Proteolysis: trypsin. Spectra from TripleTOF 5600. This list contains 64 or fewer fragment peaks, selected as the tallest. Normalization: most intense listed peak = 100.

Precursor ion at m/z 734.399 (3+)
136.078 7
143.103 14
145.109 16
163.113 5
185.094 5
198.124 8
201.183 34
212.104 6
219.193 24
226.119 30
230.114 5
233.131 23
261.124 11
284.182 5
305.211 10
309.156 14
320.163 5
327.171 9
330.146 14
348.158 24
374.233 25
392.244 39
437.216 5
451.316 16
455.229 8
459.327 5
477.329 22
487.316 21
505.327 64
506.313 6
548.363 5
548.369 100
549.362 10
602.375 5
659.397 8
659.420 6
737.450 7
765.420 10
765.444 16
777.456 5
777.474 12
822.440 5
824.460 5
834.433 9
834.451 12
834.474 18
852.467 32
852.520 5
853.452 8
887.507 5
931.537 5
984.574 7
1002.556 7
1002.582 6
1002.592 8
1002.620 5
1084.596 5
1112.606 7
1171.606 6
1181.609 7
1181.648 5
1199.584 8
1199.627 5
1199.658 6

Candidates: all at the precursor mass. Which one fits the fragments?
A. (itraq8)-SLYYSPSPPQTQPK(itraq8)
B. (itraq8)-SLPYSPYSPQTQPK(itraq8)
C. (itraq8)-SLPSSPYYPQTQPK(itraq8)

B = (itraq8)-SLPYSPYSPQTQPK(itraq8). The number of matched b and y ions is 7 for A, 11 for B and 8 for C.

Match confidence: 99%
Fragment annotation: 451.316 [y1], 548.369 [y2], 777.474 [y4], 1002.592 [y6], 392.244 [b1], 505.327 [b2], 602.375 [b3], 765.444 [b4], 852.467 [b5], 1112.606 [b7], 1199.627 [b8], 659.397 [y3-NH3], 984.574 [y6-H2O], 487.316 [b2-H2O], 834.474 [b5-H2O], 1181.609 [b8-H2O], 477.329 [a2], 737.450 [a4], 1084.596 [a7], 185.094 [internal SP], 198.124 [internal PQ-CO], 212.104 [internal QT-H2O], 226.119 [internal PQ], 230.114 [internal QT], 261.124 [internal PY], 136.078 [immonium Y], 305.211 [cleaved tag]